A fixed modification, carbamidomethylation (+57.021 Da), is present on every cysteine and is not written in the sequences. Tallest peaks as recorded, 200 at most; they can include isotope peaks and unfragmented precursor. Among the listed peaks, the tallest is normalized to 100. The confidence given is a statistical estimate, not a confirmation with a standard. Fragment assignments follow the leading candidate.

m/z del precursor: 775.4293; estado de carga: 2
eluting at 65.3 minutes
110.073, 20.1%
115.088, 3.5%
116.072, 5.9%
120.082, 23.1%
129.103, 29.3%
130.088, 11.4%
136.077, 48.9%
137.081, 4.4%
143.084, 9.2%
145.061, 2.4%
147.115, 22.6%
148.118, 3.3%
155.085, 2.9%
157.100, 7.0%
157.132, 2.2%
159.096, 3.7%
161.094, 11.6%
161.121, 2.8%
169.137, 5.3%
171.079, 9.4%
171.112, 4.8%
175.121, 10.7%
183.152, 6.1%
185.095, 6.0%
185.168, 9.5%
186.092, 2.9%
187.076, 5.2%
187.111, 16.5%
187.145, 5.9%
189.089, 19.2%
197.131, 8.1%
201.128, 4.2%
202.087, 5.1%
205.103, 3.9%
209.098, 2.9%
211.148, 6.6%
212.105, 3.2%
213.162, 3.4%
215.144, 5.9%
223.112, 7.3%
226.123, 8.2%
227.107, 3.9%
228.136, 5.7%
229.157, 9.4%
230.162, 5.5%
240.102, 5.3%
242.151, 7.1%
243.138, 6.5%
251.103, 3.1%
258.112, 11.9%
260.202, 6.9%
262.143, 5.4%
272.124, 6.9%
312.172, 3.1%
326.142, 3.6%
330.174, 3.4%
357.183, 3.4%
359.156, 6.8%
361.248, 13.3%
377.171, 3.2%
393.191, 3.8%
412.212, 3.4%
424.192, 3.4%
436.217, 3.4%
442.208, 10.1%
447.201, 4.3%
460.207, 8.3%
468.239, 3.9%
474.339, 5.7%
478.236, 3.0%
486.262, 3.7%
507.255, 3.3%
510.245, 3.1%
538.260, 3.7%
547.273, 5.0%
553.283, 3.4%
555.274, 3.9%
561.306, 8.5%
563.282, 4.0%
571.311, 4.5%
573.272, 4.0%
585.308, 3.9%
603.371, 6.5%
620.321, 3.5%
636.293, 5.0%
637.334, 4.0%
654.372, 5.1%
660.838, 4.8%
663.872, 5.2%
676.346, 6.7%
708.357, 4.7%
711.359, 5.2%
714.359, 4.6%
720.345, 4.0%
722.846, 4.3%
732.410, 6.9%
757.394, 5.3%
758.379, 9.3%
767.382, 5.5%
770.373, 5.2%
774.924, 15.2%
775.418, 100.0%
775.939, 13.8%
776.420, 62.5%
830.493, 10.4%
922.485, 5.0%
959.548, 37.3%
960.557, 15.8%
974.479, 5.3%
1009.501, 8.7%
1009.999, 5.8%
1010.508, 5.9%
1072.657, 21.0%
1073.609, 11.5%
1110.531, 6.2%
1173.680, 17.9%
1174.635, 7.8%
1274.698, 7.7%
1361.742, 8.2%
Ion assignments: y1 at 147.115, y2 at 260.202, y3 at 361.248, y4 at 474.339, y5 at 603.371, y7 at 830.493, y8 at 959.548, y10 at 1173.680, y11 at 1274.698, y12 at 1361.742, b2 at 189.089, b4 at 377.171, b7 at 720.345, y1-H2O at 129.103, y1-NH3 at 130.088, b2-H2O at 171.079, b3-H2O at 258.112, b4-H2O at 359.156, b5-H2O at 460.207, a2 at 161.094, y1 13C at 148.118, y8 13C at 960.557
Interpretation: STSTTIENIEITIK (prob. 99%)
PTMs: none; Theoretical neutral mass: 1548.8247 Da; Mass error: +12.5 ppm; Matched intensity: 26%; Backbone bonds with an ion: 10 of 13; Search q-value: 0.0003; Neutral mass: 1548.844 Da; Specificity: one end was not made by the enzyme; Order taken from the database: S1-T2, T5-I6, N8-I9

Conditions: The biological material was derived from Homo sapiens. Experimental condition: strain: HK-2; material: cells. The sample was digested using trypsin. Mass spectrometer Q Exactive, fragmentation HCD.